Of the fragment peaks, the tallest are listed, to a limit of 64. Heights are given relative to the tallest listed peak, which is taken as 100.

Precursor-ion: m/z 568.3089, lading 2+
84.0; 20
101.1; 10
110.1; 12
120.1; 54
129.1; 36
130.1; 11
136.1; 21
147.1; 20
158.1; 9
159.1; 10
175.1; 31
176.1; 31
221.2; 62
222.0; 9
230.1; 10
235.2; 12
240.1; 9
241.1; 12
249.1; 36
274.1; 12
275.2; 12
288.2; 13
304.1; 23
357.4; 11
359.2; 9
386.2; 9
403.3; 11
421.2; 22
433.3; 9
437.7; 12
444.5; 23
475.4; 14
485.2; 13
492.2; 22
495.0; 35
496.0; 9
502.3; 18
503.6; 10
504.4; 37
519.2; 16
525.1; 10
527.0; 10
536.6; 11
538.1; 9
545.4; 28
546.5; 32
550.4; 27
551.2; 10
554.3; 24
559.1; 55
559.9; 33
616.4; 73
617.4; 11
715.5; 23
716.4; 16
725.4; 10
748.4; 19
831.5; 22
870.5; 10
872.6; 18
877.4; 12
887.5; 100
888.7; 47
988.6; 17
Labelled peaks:
147.1 y1 +K
275.2 y2 +K
403.3 y3 +Q
545.4 y5 +AA
616.4 y6 +A
715.5 y7 +V
887.5 y9 +GD
444.5 y9++
988.6 y10 +T
495.0 y10++
249.1 b2 +FT
421.2 b4 +GD
129.1 y1-H2O
386.2 y3-NH3
870.5 y9-NH3
288.2 b3-H2O
502.3 b5-H2O
221.2 a2
559.1 p-H2O++
617.4 y6 isotope
888.7 y9 isotope
Best match: FTGDVAAAQKK
Certainty: confident
Formula: C50H82N14O16; Calculated mass: 1134.6033 Da; Bond coverage: 8 of 10; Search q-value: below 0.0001; Protein's organism: Toxoplasma gondii; Order not fixed by the main ion series: G3-D4

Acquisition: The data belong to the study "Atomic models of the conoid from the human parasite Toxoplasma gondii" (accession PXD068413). Taxonomy: Toxoplasma gondii. Enzyme: trypsin. The measurements were made on Orbitrap Eclipse. Fragment masses are of low resolution, good to about 0.5 m/z.